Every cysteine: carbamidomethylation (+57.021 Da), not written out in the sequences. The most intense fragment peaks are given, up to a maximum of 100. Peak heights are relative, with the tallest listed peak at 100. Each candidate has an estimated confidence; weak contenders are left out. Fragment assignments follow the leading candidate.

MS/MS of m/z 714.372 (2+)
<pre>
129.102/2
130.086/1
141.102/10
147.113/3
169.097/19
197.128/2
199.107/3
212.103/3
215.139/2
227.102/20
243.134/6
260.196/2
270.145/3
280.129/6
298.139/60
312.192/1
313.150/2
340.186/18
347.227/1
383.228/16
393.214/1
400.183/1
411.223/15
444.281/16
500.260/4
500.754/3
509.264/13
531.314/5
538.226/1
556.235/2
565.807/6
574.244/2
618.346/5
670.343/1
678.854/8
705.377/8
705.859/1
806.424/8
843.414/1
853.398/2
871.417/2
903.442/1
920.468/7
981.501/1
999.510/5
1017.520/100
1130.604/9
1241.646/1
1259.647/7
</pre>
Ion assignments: y1 +K at 147.113 | y2 +L at 260.196 | y3 +S at 347.227 | y4 +P at 444.281 | y5 +S at 531.314 | y6 +S at 618.346 | y7 +S at 705.377 | y8 +T at 806.424 | y9 +N at 920.468 | y10 +P at 1017.520 | y10 2+ at 509.264 | y11 +L at 1130.604 | y11 2+ at 565.807 | y12 +E at 1259.647 | y13 2+ +P at 678.854 | b2 +AP at 169.097 | b3 +E at 298.139 | b4 +L at 411.223 | y1-H2O at 129.102 | y1-NH3 at 130.086 | y9-NH3 at 903.442 | y10-H2O at 999.510 | y10-H2O 2+ at 500.260 | y10-NH3 2+ at 500.754 | y12-H2O at 1241.646 | y13-NH3 2+ at 670.343 | b3-H2O at 280.129 | b4-H2O at 393.214 | a2 at 141.102 | a3 at 270.145 | a4 at 383.228 | parent-NH3 2+ at 705.859 | internal-PE-CO at 199.107 | internal-PN at 212.103 | internal-EL-CO at 215.139 | internal-PE at 227.102 | internal-EL at 243.134 | internal-PNT at 313.150 | internal-PEL at 340.186 | internal-PNTS at 400.183 | internal-PNTSSS at 574.244
Match: APELPNTSSSPSLK - 0.99
Modified residues: none; Molecular formula: C61H102N16O23; Intensity explained: 97%; Bonds covered: 13 of 13; Observed mass: 1426.729 Da

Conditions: These are HCD spectra. These are synthetic peptides, not a digest.